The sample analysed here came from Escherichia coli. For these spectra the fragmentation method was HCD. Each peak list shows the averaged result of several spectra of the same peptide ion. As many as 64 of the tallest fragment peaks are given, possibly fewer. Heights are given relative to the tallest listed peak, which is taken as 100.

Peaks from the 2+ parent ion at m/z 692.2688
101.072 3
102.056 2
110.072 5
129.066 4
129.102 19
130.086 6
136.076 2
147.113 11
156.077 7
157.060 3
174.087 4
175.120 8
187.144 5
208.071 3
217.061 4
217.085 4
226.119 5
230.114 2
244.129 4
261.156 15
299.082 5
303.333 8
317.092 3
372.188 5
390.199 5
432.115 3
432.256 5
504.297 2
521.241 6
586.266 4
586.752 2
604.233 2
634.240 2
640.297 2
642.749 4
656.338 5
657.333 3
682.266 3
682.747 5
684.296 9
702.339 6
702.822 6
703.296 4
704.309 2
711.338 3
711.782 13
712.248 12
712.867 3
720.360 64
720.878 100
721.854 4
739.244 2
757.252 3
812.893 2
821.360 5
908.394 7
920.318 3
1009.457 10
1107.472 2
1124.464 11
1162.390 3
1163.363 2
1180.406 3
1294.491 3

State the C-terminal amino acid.
The residue is lysine (K).

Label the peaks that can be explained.
147.11 y1
261.16 y2
390.20 y3
521.24 y4
684.30 y5
821.36 y6
908.39 y7
1009.46 y8
1124.46 y9
129.10 y1-H2O
130.09 y1-NH3
244.13 y2-NH3
372.19 y3-H2O
102.06 imm E
110.07 imm H
136.08 imm Y

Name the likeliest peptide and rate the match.
NC(ac)DTSHYMENK - very strong

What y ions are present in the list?
y1, y2, y3, y4, y5, y6, y7, y8 and y9.

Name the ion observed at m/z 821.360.
The ion y6 gives the peak at m/z 821.360; it corresponds to the last 6 residues (HYMENK), charge 1+.